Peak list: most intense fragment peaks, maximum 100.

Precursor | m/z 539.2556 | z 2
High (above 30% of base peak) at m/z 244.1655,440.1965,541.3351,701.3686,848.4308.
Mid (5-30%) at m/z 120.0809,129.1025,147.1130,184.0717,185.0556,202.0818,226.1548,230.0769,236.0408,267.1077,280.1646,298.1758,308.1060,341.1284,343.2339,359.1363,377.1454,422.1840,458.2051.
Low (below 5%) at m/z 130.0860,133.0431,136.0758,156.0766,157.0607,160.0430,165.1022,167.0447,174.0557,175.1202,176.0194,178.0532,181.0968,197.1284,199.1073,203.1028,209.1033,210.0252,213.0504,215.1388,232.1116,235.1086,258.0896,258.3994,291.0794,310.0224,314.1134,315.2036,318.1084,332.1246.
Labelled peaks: 147.1130 is y1, 244.1655 is y2, 343.2339 is y3, 541.3351 is y5, 701.3686 is y6, 848.4308 is y7, 230.0769 is b2, 377.1454 is b3, 129.1025 is y1-H2O, 130.0860 is y1-NH3, 226.1548 is y2-H2O, 213.0504 is b2-NH3, 359.1363 is b3-H2O, 202.0818 is a2, 181.0968 is internal-PT-H2O, 197.1284 is internal-VP, 199.1073 is internal-PT, 258.0896 is internal-C(cam)P, 280.1646 is internal-PTV-H2O, 298.1758 is internal-PTV, 308.1060 is internal-FC(cam), 458.2051 is internal-C(cam)PTV, 120.0809 is imm F, 133.0431 is imm C(cam)
Ranking: {"NDFC(cam)PTVPK": "99%"}
Modifications: carbamidomethylation on C4; Precursor mass error: +0.5 ppm; Intensity explained: 74%; Cleavages seen: 6 of 8; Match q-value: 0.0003; Organism: Homo sapiens

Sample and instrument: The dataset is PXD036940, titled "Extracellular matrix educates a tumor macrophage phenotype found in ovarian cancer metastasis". Sampled organism(s): Homo sapiens. The proteins underwent trypsin digestion. The spectra were recorded on Q Exactive.